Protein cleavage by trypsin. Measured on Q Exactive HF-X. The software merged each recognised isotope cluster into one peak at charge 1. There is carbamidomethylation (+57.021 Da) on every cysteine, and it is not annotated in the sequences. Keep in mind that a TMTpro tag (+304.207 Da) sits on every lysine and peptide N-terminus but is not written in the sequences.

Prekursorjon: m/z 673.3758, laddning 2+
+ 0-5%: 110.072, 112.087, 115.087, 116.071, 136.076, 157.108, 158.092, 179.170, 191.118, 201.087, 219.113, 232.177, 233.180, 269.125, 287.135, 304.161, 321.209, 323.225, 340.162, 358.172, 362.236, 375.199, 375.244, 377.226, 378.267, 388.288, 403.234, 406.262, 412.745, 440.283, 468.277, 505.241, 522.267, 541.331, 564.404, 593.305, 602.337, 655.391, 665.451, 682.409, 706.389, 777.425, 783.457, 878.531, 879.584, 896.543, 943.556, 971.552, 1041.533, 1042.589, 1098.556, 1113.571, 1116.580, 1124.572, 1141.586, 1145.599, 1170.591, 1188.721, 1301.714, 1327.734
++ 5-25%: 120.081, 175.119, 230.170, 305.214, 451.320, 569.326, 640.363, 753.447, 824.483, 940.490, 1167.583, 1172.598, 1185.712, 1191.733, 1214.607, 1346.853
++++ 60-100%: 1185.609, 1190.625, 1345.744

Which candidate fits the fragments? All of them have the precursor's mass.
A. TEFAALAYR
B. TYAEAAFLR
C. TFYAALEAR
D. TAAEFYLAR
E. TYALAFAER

The answer is TYALAFAER, option E. In terms of matched b and y ions, the counts are 3 for A, 7 for B, 5 for C, 3 for D and 15 for E.

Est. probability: 99%
Fragment matches:
mz,ion
175.119,y1
304.161,y2
375.199,y3
522.267,y4
593.305,y5
706.389,y6
777.425,y7
940.490,y8
406.262,b1
569.326,b2
640.363,b3
753.447,b4
824.483,b5
971.552,b6
1042.589,b7
157.108,y1-H2O
158.092,y1-NH3
287.135,y2-NH3
358.172,y3-NH3
505.241,y4-NH3
378.267,a1
541.331,a2
943.556,a6
1345.744,parent
403.234,int(ALAF)
112.087,R-NH3 immonium
120.081,F immonium
136.076,Y immonium
305.214,whole tag